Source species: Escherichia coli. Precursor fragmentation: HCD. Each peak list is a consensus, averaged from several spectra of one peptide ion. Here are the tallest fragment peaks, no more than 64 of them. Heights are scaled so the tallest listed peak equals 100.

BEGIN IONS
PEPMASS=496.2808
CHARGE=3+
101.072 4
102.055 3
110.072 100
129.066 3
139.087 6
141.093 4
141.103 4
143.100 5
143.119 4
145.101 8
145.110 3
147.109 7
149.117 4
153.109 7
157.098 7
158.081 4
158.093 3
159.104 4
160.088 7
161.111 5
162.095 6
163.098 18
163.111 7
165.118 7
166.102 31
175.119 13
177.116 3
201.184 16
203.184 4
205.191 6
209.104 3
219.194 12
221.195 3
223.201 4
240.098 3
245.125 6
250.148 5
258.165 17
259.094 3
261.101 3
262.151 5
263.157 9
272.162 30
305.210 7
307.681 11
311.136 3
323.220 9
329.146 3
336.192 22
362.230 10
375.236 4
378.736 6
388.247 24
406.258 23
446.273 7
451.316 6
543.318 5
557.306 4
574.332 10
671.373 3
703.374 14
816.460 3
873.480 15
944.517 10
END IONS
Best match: [iTRAQ8plex]-THAGIEQAISR
Assignment confidence: almost certain, 99%
Also possible: none in contention
Modifications: an iTRAQ 8-plex tag on the N-terminus | Elemental formula: C56[13C]7H107N20[15N]O20 | Intensity explained: 53% | Protein: Isocitrate lyase (aceA, P0A9G6) | Location: 265-275
Marked peaks: 101.072: Imm-Q, 102.055: Imm-E, 110.072: Imm-H, 129.066: int AG, 158.093: y1-NH3, 175.119: y1, 209.104: int HA, 245.125: y2-NH3, 262.151: y2, 263.157: b2-H2O^2, 272.162: b2^2, 305.210: cleaved tag, 307.681: b3^2, 311.136: int EQA-H2O, 329.146: int EQA, 336.192: b4^2, 375.236: y3, 406.258: b1, 446.273: y4, 543.318: b2, 557.306: y5-NH3, 574.332: y5, 671.373: b4, 703.374: y6, 816.460: y7, 873.480: y8, 944.517: y9